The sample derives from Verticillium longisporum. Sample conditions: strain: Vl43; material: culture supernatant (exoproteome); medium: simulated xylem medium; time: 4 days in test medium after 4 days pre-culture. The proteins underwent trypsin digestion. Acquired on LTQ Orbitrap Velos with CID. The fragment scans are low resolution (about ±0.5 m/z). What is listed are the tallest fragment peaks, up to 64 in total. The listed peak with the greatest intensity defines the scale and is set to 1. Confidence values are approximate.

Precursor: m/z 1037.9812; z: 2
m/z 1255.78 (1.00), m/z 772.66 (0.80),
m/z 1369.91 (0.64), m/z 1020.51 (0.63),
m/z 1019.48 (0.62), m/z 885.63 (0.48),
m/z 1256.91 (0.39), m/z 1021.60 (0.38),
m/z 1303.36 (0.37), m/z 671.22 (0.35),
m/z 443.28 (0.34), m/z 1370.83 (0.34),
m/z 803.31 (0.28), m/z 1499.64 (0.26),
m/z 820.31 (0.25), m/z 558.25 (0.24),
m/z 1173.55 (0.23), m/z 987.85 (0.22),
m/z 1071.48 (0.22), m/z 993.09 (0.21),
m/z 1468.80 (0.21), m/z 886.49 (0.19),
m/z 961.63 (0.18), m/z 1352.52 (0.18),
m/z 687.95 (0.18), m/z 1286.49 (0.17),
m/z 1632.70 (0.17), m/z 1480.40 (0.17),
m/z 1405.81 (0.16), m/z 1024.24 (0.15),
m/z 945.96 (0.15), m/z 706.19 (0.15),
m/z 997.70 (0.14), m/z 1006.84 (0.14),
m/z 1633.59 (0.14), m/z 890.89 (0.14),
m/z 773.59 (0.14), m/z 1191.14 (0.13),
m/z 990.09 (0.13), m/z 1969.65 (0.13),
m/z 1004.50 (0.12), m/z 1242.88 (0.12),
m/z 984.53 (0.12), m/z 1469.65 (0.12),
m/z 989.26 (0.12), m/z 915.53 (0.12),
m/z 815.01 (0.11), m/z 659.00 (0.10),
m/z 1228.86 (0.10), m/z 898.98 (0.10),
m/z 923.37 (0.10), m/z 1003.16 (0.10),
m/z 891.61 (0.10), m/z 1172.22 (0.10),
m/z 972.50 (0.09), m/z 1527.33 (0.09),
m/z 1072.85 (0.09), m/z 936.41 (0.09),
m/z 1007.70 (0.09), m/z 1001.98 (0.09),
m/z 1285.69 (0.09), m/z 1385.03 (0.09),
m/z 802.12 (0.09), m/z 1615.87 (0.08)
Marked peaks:
443.28	y4
558.25	y5
671.22	y6
772.66	y7
885.63	y8
1071.48	y9
1255.78	y11
1369.91	y12
1468.80	y13
706.19	b6
820.31	b7
1004.50	b9
1303.36	b11
1632.70	b14
803.31	b7-NH3
1173.55	b10-NH3
1285.69	b11-H2O
1286.49	b11-NH3
1499.64	b13-H2O
1615.87	b14-NH3
773.59	y7 isotope
886.49	y8 isotope
1256.91	y11 isotope
1370.83	y12 isotope
1469.65	y13 isotope
1633.59	b14 isotope
Top hit: TTDC(+57.02)EVNPSWLTLDGPNR (99%)
Formula: C87H135N25O32S; Calculated mass: 2073.9426 Da; Error: +2.5 ppm; Matched intensity: 56%; Backbone bonds with an ion: 9 of 17; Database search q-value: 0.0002; Order not fixed by the main ion series: T1-E5, P8-S9, G15-R18